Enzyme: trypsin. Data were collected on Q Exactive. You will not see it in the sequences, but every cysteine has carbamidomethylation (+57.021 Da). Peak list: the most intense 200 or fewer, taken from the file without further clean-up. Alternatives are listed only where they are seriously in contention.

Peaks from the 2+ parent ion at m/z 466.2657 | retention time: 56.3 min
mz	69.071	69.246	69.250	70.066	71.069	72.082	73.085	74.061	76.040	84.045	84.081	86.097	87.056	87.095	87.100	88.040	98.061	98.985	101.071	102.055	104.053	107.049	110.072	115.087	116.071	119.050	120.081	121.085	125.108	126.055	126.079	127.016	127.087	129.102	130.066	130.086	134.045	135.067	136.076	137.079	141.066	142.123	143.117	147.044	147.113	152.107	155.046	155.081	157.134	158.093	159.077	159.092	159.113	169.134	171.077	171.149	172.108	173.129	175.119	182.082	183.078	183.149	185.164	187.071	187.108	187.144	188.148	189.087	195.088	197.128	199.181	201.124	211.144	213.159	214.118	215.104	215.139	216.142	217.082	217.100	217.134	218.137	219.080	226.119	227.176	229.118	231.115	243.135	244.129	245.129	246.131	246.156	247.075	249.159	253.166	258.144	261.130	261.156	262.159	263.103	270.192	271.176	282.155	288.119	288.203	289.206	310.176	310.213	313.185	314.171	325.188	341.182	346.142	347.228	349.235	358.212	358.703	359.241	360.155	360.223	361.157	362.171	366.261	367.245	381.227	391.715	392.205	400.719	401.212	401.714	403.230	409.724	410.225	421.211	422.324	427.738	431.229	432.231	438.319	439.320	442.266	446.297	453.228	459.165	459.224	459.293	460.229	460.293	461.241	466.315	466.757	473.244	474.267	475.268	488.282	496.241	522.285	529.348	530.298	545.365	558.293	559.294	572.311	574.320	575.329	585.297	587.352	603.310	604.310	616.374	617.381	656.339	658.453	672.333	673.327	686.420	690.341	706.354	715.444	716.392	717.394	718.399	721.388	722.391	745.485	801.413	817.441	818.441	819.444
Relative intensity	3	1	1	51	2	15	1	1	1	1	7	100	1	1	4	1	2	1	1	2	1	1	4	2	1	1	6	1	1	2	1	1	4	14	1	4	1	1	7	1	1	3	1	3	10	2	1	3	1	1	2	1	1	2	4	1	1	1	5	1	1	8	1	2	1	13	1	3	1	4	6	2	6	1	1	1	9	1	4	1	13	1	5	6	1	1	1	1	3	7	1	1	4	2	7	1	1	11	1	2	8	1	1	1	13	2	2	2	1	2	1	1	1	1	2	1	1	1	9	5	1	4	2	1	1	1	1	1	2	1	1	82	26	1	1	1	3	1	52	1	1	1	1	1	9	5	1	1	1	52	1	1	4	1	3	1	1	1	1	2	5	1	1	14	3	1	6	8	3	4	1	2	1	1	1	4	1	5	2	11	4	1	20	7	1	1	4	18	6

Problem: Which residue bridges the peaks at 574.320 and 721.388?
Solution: Here the gap is 147.068, a match for phenylalanine (F) with its residue mass of 147.068.

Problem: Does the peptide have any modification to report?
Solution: Nope.

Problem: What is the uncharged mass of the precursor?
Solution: Subtract 1.00728 from the m/z and multiply the result by 2: 930.517 Da.

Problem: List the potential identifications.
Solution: IPFDVVNK
How sure: 99%
Runners-up: none found

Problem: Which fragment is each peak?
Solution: 147.113 y1, 261.156 y2, 360.223 y3, 459.293 y4, 574.320 y5, 721.388 y6, 818.441 y7, 409.724 y7++, 211.144 b2, 358.212 b3, 473.244 b4, 572.311 b5, 129.102 y1-H2O, 130.086 y1-NH3, 244.129 y2-NH3, 442.266 y4-NH3, 801.413 y7-NH3, 400.719 y7-H2O++, 401.212 y7-NH3++, 183.149 a2, 187.108 int DV-CO, 214.118 int VN, 215.104 int DV, 217.134 int PF-CO, 245.129 int PF, 263.103 int FD, 313.185 int VVN, 314.171 int DVV, 360.155 int PFD, 362.171 int FDV, 459.224 int PFDV, 461.241 int FDVV, 558.293 int PFDVV, 672.333 int PFDVVN, 70.066 immonium P, 72.082 immonium V, 84.081 immonium K-NH3, 86.097 immonium L/I, 87.056 immonium N, 88.040 immonium D, 120.081 immonium F, 71.069 immonium P isotope, 73.085 immonium V isotope, 87.100 immonium L/I isotope, 121.085 immonium F isotope, 218.137 int PF-CO isotope, 246.131 int PF isotope, 262.159 y2 isotope, 361.157 int PFD isotope, 401.714 y7-NH3++ isotope, 410.225 y7++ isotope, 460.229 int PFDV isotope, 460.293 y4 isotope, 559.294 int PFDVV isotope, 722.391 y6 isotope, 819.444 y7 isotope
Probably mixed in: DMVVELAR [z=2] - 175.119 y1, 246.156 y2, 247.075 b2, 346.142 b3, 359.241 y3, 488.282 y4, 587.352 y5, 686.420 y6